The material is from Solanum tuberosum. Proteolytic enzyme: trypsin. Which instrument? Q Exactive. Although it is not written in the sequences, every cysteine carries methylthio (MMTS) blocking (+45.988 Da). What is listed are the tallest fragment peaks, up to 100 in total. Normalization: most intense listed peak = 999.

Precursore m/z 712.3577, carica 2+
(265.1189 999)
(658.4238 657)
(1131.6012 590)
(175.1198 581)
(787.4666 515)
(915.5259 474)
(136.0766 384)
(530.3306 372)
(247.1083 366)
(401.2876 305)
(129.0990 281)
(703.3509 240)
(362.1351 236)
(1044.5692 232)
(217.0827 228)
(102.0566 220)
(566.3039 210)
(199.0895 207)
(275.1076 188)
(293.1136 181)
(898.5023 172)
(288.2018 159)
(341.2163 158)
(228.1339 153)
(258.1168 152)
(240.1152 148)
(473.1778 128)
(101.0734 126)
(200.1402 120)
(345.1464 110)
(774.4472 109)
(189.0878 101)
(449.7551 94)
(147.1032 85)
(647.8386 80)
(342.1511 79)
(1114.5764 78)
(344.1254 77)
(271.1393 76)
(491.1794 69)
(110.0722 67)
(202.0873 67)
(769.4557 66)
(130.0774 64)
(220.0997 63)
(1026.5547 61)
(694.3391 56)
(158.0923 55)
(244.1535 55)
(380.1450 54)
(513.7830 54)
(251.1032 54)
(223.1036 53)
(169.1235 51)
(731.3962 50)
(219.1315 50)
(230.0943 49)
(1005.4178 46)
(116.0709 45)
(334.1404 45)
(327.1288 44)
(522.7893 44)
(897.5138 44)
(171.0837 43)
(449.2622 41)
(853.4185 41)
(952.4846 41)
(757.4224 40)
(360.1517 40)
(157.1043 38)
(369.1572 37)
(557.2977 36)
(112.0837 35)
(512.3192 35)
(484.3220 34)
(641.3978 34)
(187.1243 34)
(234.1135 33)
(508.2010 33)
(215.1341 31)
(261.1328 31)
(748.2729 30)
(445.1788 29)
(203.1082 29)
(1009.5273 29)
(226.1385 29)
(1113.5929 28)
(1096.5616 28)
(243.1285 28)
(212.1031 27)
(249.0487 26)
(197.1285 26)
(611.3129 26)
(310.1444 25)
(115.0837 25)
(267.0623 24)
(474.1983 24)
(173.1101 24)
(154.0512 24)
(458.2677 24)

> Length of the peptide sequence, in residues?
Residue count: 11.

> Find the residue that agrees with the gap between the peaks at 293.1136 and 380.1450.
It works out to 87.0314, which fits serine (S) (residue mass 87.0320).

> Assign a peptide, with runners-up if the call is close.
* EYSEQEKELIR (prob. 99%)

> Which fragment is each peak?
175.1198 = y1 +R, 288.2018 = y2 +I, 401.2876 = y3 +L, 530.3306 = y4 +E, 658.4238 = y5 +K, 787.4666 = y6 +E, 915.5259 = y7 +Q, 458.2677 = y7^2, 1044.5692 = y8 +E, 522.7893 = y8^2, 1131.6012 = y9 +S, 566.3039 = y9^2, 647.8386 = y10^2 +Y, 293.1136 = b2 +EY, 380.1450 = b3 +S, 158.0923 = y1-NH3, 512.3192 = y4-H2O, 641.3978 = y5-NH3, 769.4557 = y6-H2O, 897.5138 = y7-H2O, 898.5023 = y7-NH3, 449.2622 = y7-H2O^2, 449.7551 = y7-NH3^2, 1026.5547 = y8-H2O, 513.7830 = y8-H2O^2, 1113.5929 = y9-H2O, 1114.5764 = y9-NH3, 557.2977 = y9-H2O^2, 362.1351 = b3-H2O, 491.1794 = b4-H2O, 748.2729 = b6-H2O, 1005.4178 = b8-H2O, 102.0566 = a1, 265.1189 = a2, 703.3509 = p-H2O^2, 189.0878 = int(SE-CO), 217.0827 = int(SE), 251.1032 = int(YS), 508.2010 = int(YSEQ), 136.0766 = immonium Y

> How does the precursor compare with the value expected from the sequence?
From the calculated m/z, 712.3568, an error of +1.2 ppm follows.